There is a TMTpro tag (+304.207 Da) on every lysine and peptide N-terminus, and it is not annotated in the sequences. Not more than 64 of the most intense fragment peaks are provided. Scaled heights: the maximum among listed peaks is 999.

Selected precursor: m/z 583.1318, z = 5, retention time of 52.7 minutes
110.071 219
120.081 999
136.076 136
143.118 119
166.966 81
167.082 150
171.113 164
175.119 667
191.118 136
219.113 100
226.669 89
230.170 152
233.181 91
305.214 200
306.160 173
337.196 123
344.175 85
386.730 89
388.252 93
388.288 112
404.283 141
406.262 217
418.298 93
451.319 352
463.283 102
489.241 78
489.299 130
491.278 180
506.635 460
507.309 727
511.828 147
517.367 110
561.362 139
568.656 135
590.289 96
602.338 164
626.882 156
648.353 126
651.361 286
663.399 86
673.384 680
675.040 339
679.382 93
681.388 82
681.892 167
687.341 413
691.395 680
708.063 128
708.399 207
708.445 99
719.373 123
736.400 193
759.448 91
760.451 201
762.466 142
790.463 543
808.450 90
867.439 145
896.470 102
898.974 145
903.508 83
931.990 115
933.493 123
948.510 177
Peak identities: imm. F 120.08; VA-CO internal 143.12; VA internal 171.11; y1 175.12; AF-CO internal 191.12; AF internal 219.11; cleaved tag 305.21; b1 406.26; b2-H2O 489.30; y11+++ 506.64; b2 507.31; y13+++ 568.66; y14+++ 602.34; y15+++ 651.36; a4 663.40; b4-H2O 673.38; y16+++ 675.04; b4 691.40; y17+++ 708.06; y17+++ 13C 708.40; y11++ 759.45; a5 762.47; b5 790.46; y12-NH3++ 808.45
First choice: TTPSVVAFTADGERLVGMPAKR (confidence 99%)
PTMs: only the fixed ones; Formula: C116[13C]14H217N31[15N]4O37S; Precursor mass error: -0.7 ppm; Share of listed intensity explained: 57%; Bonds covered: 10 of 21; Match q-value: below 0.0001; Organism: Homo sapiens; Residues whose order the peaks leave open: P3-S4, A10-D11, G12-K21

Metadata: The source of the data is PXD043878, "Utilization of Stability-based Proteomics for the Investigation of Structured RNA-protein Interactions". The sample derives from Homo sapiens. Experimental condition: strain: LNCaP; material: nuclear lysate. The proteins were cleaved with trypsin. Precursors were fragmented using HCD; instrument: Orbitrap Exploris 480.